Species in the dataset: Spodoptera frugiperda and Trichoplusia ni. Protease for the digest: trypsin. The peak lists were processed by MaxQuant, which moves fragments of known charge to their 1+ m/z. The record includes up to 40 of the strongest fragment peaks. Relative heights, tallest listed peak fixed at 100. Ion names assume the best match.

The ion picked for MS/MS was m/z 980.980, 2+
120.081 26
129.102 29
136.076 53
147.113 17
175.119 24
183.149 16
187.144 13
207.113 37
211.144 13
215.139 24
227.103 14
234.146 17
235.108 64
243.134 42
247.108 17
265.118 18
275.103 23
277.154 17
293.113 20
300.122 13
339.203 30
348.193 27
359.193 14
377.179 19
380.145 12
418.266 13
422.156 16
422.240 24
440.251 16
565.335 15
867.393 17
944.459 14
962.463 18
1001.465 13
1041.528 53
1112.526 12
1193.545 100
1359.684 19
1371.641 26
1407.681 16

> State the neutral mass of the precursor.
It is 1959.945 Da, since (m/z − 1.00728) × 2 gives that value.

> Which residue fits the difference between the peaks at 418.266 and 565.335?
gap=147.069; residue=phenylalanine (F); residue mass=147.068

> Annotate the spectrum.
120.08 [imm(F)] | 129.10 [y1-H2O] | 136.08 [imm(Y)] | 147.11 [y1] | 207.11 [a2] | 234.15 [y2] | 235.11 [b2] | 348.19 [b3] | 380.15 [int SYE] | 418.27 [y4] | 565.34 [y5] | 1041.53 [y9] | 1371.64 [y12]

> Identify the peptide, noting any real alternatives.
AYLELSNEPSYEFALSK
Estimated probability: 0.99
Alternative assignments: none

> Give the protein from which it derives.
SFRICE_010549 (SFRICE_010549, A0A2H1W6N9, Spodoptera frugiperda), residues 254 to 270; number of other genes with the same peptide: 3.

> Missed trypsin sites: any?
No missed sites.

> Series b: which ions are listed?
b2 and b3.